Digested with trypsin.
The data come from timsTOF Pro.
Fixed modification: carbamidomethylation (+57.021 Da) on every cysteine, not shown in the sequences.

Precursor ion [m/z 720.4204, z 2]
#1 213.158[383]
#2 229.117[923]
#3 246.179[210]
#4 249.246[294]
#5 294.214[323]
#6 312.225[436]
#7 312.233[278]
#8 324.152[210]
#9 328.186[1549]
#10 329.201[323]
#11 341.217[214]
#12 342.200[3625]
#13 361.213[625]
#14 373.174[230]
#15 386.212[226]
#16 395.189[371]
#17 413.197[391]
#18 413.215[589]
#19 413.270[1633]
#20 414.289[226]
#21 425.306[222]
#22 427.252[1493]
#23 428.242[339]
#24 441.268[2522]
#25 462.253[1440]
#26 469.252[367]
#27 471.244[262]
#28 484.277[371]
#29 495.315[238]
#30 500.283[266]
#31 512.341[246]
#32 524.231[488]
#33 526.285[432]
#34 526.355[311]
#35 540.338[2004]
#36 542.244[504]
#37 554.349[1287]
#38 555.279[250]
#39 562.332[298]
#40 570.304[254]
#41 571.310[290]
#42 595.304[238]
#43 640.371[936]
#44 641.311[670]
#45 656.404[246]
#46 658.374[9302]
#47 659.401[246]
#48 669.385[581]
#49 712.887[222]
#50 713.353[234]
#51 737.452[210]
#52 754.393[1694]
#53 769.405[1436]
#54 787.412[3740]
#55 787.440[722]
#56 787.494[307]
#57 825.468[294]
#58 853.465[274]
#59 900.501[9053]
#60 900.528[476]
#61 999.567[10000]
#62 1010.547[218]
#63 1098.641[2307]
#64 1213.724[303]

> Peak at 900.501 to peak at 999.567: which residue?
With a residue mass of 99.068, valine (V) matches the gap of 99.066.

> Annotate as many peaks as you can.
246.18 y2, 462.25 y4, 658.37 y6, 787.41 y7, 900.50 y8, 999.57 y9, 500.28 y9(2+), 1098.64 y10, 229.12 b2, 342.20 b3, 441.27 b4, 540.34 b5, 640.37 y6-H2O, 769.41 y7-H2O, 512.34 a5, 213.16 int(LV), 312.23 int(LVV), 328.19 int(DLV), 427.25 int(DLVV)

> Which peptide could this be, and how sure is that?
IDLVVLEPVTDVK
Conf.: 0.99

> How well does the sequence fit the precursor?
From the calculated m/z, 720.4214, an error of -1.4 ppm follows.

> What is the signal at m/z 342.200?
m/z: 342.200 | Ion: b3 | Description: the first 3 residues (IDL), charge 1+

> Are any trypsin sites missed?
No, none.